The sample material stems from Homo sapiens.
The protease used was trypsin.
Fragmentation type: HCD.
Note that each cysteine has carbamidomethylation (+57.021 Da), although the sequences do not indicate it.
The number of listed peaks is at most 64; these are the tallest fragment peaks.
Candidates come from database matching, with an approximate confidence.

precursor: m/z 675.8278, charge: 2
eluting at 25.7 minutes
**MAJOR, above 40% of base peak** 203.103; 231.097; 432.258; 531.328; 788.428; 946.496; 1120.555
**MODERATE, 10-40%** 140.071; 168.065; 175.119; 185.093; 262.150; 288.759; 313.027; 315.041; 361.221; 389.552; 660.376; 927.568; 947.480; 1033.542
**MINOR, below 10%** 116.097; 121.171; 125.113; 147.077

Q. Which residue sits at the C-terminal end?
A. R, that is, arginine.

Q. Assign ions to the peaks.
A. 175.12: y1 +R, 262.15: y2 +S, 361.22: y3 +V, 432.26: y4 +A, 531.33: y5 +V, 660.38: y6 +Q(deam), 788.43: y7 +Q, 946.50: y9 +SA, 1033.54: y10 +S, 1120.56: y11 +S, 231.10: b2 +TE, 203.10: a2

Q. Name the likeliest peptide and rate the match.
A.
#1 TESSSAQQ(deam)VAVSR - 90%
#2 TESSSAQ(deam)QVAVSR - 5%

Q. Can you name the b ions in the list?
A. b2.

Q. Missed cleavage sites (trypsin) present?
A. No site was missed.

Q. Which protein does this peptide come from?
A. Bromodomain-containing protein 2 (BRD2, P25440), residues 761 to 773.